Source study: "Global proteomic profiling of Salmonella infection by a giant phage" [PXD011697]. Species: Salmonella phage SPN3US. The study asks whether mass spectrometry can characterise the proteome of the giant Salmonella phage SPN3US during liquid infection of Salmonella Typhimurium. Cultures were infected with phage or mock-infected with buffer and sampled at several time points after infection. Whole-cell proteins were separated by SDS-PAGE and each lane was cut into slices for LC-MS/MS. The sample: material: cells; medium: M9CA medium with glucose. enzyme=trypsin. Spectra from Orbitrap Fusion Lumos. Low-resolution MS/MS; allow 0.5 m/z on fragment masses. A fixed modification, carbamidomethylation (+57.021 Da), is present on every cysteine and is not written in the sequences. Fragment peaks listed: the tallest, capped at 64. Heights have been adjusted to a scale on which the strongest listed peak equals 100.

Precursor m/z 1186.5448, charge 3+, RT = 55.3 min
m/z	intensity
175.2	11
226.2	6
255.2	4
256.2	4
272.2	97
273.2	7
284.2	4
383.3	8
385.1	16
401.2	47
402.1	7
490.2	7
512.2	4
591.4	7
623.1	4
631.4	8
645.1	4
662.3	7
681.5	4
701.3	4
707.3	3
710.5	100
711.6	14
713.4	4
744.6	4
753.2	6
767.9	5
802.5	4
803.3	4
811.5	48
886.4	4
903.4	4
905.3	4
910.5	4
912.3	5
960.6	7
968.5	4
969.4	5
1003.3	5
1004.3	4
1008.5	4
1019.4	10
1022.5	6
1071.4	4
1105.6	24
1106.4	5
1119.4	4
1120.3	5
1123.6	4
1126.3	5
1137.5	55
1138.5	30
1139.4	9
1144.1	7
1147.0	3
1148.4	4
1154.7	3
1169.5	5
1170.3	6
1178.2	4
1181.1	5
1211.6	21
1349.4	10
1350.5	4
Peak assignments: {"175.2": "y1 +R", "272.2": "y2 +P", "401.2": "y3 +E", "631.4": "y11++", "710.5": "y13++ +GT", "767.9": "y14++ +N(+0.98)", "1105.6": "y21++", "385.1": "b3 +EVR", "707.3": "b7", "1022.5": "b9 +WE", "1137.5": "b10 +D", "255.2": "y2-NH3", "1019.4": "y9-NH3", "402.1": "y3 M+1", "1138.5": "b10 M+1"}
Sequence: EVRPPAGWEDPNGTNNSDSN(+0.98)GTPQAPRPVDEPR (confidence 40%)
Neutral mass: 3556.613 Da